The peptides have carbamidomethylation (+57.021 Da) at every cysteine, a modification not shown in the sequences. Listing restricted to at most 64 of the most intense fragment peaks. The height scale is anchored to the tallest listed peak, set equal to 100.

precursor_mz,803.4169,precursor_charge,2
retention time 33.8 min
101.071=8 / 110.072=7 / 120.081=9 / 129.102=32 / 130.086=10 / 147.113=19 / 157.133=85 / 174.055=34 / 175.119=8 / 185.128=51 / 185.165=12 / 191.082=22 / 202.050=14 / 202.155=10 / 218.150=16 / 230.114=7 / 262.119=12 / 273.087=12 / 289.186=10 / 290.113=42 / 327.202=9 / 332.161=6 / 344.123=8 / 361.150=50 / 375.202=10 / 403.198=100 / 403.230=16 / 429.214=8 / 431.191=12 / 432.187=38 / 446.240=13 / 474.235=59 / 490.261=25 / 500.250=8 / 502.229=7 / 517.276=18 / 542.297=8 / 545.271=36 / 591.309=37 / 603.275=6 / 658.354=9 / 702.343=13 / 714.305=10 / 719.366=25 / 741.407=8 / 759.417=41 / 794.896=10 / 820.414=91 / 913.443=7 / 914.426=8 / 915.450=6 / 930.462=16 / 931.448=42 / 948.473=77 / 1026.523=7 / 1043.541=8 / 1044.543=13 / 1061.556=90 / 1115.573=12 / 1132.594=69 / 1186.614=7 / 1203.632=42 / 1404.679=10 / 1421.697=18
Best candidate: AIW(+31.99)AALQTQTSNAAK (90%)
Molecular formula: C69H112N20O24
Calculated monoisotopic mass: 1604.8158 Da
Error: +2.1 ppm
Share of listed intensity explained: 79%
Bond coverage: 13 of 14
Source protein: UDP-glucose:glycoprotein glucosyltransferase 1 (UGGT1, Q9NYU2)
Position in protein: 813-827
Species: Homo sapiens
Observed mass: 1604.819 Da
Order not shown by the fragments: A1-I2
Ion assignments:
147.113	y1 +K
218.150	y2 +A
289.186	y3 +A
403.230	y4 +N
490.261	y5 +S
591.309	y6 +T
719.366	y7 +Q
820.414	y8 +T
948.473	y9 +Q
1061.556	y10 +L
1132.594	y11 +A
1203.632	y12 +A
1421.697	y13 +W(+31.99)
185.128	b2 +AI
403.198	b3 +W(+31.99)
474.235	b4 +A
545.271	b5 +A
658.354	b6 +L
129.102	y1-H2O
130.086	y1-NH3
702.343	y7-NH3
930.462	y9-H2O
931.448	y9-NH3
1043.541	y10-H2O
1115.573	y11-NH3
1186.614	y12-NH3
1404.679	y13-NH3
157.133	a2
375.202	a3
446.240	a4
517.276	a5
794.896	parent-NH3++
230.114	internal QT
262.119	internal W(+31.99)A-CO
290.113	internal W(+31.99)A
332.161	internal IW(+31.99)
361.150	internal W(+31.99)AA
431.191	internal QTSN
101.071	imm(Q)

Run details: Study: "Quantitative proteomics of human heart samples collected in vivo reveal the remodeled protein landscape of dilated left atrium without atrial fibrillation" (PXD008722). The analysed material came from Homo sapiens. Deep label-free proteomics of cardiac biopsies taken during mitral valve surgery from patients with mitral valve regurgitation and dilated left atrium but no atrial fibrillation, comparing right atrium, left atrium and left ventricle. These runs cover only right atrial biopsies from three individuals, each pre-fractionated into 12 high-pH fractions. The proteins were cleaved with trypsin. Fragmentation: HCD; instrument: Q Exactive.